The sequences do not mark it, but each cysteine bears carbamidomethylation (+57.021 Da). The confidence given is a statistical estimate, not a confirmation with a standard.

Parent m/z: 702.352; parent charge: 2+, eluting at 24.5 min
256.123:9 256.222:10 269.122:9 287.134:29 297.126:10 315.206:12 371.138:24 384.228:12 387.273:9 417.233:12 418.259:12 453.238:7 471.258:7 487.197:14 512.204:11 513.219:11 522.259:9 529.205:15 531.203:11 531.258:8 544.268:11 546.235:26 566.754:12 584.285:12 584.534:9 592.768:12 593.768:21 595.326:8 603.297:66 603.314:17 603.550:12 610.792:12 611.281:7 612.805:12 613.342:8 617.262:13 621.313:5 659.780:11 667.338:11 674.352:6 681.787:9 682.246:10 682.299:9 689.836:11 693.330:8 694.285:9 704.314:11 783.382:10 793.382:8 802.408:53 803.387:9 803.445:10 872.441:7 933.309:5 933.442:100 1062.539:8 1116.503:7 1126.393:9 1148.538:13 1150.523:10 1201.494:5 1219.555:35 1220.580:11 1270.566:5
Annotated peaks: 287.134: y2-NH3, 453.238: b5-H2O, 471.258: b5, 522.259: y9-H2O²⁺, 531.258: y9²⁺, 584.285: b6-H2O, 603.314: y5, 674.352: y6, 783.382: b8-H2O, 802.408: y7, 872.441: b9, 933.442: y8, 1148.538: y10, 1219.555: y11
Likeliest peptide: AIASQMQAADIER
ID confidence: very strong
Intensity explained: 35% | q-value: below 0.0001 | Source protein: DNA topoisomerase 1 (topA, Q578A3) | Protein positions: 384-396 | Observed mass: 1402.689 Da | Residues whose order the peaks leave open: A1-I2, D10-R13

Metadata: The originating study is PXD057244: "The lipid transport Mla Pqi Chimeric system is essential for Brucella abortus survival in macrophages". Sample: Brucella abortus. Recorded for this sample: material: cell lysate; extract: Strep-tag affinity pull-down of MpcA (MagStrep XT beads). enzyme=trypsin. Acquisition instrument: timsTOF Pro.